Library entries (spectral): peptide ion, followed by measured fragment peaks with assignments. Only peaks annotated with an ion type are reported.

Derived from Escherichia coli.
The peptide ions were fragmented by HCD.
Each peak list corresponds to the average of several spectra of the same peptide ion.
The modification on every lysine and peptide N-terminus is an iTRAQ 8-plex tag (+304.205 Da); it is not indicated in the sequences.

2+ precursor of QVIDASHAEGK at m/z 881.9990
110.072 ... 25 imm(H)
305.212 ... 23 whole tag
405.275 ... 10 a1+
433.271 ... 100 b1+
451.319 ... 20 y1+
504.347 ... 10 a2+
508.340 ... 28 y2+
519.292 ... 2 b7-H2O++
528.296 ... 5 b7++
532.341 ... 38 b2+
637.385 ... 15 y3+
645.425 ... 18 b3+
708.420 ... 19 y4+
760.454 ... 37 b4+
831.488 ... 13 b5+
845.478 ... 12 y5+
872.996 ... 7 precursor-H2O++
918.521 ... 15 b6+
932.508 ... 9 y6+
1003.548 ... 19 y7+
1055.581 ... 9 b7+
1118.572 ... 16 y8+
1126.614 ... 7 b8+
1231.661 ... 14 y9+
1255.665 ... 10 b9+
1330.725 ... 19 y10+
Conf.: 0.99

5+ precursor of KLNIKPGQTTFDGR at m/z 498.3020
101.072 ... 22 imm(Q)
158.093 ... 15 y1-NH3+
175.121 ... 17 y1+
232.142 ... 88 y2+
283.142 ... 21 internal PGQ
305.211 ... 36 whole tag
347.170 ... 18 y3+
369.260 ... 73 b1++
425.802 ... 26 b2++
482.824 ... 100 b3++
494.240 ... 28 y4+
504.013 ... 59 b5+++
539.368 ... 18 b4++
595.287 ... 18 y5+
696.336 ... 19 y6+
881.419 ... 11 y8+
978.471 ... 18 y9+
Conf.: 0.99

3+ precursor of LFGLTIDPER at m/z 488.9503
102.056 ... 10 imm(E)
175.120 ... 40 y1+
187.146 ... 24 internal LT-CO
215.141 ... 8 internal LT
227.105 ... 6 internal PE
305.212 ... 22 whole tag
390.304 ... 12 a1+
401.218 ... 100 y3+
418.297 ... 77 b1+
516.245 ... 15 y4+
565.367 ... 11 b2+
622.391 ... 30 b3+
629.333 ... 5 y5+
730.377 ... 8 y6+
735.471 ... 4 b4+
Conf.: 0.99

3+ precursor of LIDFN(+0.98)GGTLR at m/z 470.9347
158.093 ... 8 y1-NH3+
175.120 ... 34 y1+
187.145 ... 5 internal TL-CO
215.140 ... 3 internal TL
216.099 ... 5 internal GGT
229.119 ... 10 internal ID
271.178 ... 9 y2-NH3+
288.205 ... 7 y2+
305.211 ... 24 whole tag
372.226 ... 2 y3-NH3+
390.301 ... 12 a1+
418.296 ... 100 b1+
446.275 ... 10 y4+
503.297 ... 60 y5+
531.381 ... 10 b2+
600.313 ... 7 y6-H2O+
601.303 ... 8 y6-NH3+
618.324 ... 56 y6+
646.409 ... 37 b3+
765.391 ... 13 y7+
880.420 ... 10 y8+
Conf.: 0.99